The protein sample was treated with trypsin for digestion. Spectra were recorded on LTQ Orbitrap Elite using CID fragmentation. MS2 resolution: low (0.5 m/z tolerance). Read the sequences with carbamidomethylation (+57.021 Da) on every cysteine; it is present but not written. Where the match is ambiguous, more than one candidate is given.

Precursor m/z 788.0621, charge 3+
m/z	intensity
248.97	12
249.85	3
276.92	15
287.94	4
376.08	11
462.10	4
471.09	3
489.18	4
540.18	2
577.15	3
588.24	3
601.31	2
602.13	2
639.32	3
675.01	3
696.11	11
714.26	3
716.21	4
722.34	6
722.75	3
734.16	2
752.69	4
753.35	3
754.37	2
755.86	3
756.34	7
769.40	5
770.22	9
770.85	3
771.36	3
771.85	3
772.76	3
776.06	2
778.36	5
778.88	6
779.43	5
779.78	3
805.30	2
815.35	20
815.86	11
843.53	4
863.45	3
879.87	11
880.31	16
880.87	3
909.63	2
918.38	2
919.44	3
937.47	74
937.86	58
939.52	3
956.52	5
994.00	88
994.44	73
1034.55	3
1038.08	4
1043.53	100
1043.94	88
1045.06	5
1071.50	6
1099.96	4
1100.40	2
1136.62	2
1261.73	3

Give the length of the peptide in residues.
Number of residues: 20.

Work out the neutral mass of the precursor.
Multiplying (m/z − 1.00728) by 3 gives a neutral mass of 2361.164 Da.

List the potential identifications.
YLVLDEADQMLDLGFVHDLR
How sure: 0.99
Competing matches: none

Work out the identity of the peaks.
a2 at 248.97 | b2 at 276.92 | b3 at 376.08 | b4 at 489.18 | y4 at 540.18 | y5 at 639.32 | y18 3+ at 696.11 | y12 2+ at 722.34 | y14 2+ at 815.35 | y7 at 843.53 | y15 2+ at 880.31 | b8 at 919.44 | y16 2+ at 937.47 | y8 at 956.52 | y17 2+ at 994.00 | b18 2+ at 1038.08 | y18 2+ at 1043.53 | y9 at 1071.50 | y19 2+ at 1099.96

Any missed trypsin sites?
It has none.

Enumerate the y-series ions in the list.
y4, y5, y7, y8, y9, y12, y14, y15, y16, y17, y18 and y19.